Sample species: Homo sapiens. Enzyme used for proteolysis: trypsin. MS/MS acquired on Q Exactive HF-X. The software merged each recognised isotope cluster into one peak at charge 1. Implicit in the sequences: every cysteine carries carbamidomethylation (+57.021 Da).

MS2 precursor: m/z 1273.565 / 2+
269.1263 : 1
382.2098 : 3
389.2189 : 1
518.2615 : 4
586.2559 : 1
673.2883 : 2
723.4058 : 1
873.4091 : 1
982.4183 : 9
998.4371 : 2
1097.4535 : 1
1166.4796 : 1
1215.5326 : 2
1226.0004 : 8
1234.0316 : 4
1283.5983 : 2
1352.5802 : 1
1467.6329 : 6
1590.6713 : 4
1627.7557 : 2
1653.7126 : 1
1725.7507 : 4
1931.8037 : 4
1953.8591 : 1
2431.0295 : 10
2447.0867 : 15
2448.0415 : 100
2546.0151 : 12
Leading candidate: AQS(+79.97)LIDLGSSSSTSSTASLSGNS(+79.97)PK(+4.03) [85%]; or another sequence or form [15%]
Theoretical neutral mass: 2545.1136 Da
Source protein: Intersectin-2 (ITSN2, Q9NZM3)
Residues: 208-232
Observed mass: 2545.115 Da
Stretches of unproven order: A1-I5, D6-L7, G8-A17, S18-L19, G21-K25
Annotated peaks: y18 at 1725.7507, b4-H3PO4 at 382.2098, y6 at 673.2883, y18-H3PO4 at 1627.7557, y8 at 873.4091, b3-H3PO4 at 269.1263, y20 at 1953.8591, y5 at 586.2559, b7-H3PO4 at 723.4058